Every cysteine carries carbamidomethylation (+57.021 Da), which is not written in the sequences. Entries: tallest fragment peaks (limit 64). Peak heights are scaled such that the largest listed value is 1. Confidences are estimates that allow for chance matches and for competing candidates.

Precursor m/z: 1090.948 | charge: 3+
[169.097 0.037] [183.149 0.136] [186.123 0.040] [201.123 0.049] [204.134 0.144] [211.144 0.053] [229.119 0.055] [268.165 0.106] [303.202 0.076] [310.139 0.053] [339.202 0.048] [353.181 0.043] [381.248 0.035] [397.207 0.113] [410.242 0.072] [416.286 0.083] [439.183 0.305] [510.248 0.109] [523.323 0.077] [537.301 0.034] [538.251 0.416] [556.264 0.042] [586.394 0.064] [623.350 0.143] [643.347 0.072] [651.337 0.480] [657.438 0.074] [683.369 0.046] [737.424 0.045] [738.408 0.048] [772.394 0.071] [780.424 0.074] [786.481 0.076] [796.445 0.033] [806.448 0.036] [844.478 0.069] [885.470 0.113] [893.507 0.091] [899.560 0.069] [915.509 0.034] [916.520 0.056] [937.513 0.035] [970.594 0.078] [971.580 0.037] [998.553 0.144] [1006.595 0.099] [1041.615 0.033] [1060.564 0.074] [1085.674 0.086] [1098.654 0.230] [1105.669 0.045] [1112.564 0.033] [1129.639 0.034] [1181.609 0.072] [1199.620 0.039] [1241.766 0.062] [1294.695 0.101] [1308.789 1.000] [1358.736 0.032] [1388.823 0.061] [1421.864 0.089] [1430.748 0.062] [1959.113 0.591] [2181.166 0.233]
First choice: DLFPAVELLNSIPPDEVIPIGAAIEAGILVGK 99%
Elemental formula: C152H248N34O45; Matched intensity: 75%; Residues the ladder does not order: D1-L2, F3-V6, N10-S11, P13-V17, P19-I20, G27-I28, G31-K32
Fragment matches:
internal PA	169.097
internal IP-CO	183.149
y2-H2O	186.123
a2	201.123
y2	204.134
internal IP	211.144
b2	229.119
internal PAV	268.165
y3	303.202
internal PPD	310.139
internal PIGA	339.202
internal IPIG	381.248
internal PAVE	397.207
internal PIGAA	410.242
y4	416.286
internal PPDE	439.183
internal PIGAAI	523.323
internal PPDEV	538.251
y6	586.394
b6	643.347
internal PPDEVI	651.337
y7	657.438
b7	772.394
y8	786.481
b8	885.470
y9	899.560
y10	970.594
b9	998.553
y11	1041.615
y12	1098.654
b11-H2O	1181.609
b11	1199.620
b12-H2O	1294.695
y14	1308.789
y15	1421.864
y20	1959.113

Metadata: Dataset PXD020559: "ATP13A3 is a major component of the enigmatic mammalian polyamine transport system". Taxonomy: Cricetulus griseus. Sample details: strain: CHO cells; material: cells; extract: membrane fraction. Proteolytic enzyme: trypsin. Data acquired on Q Exactive HF. The software merged each recognised isotope cluster into one peak at charge 1.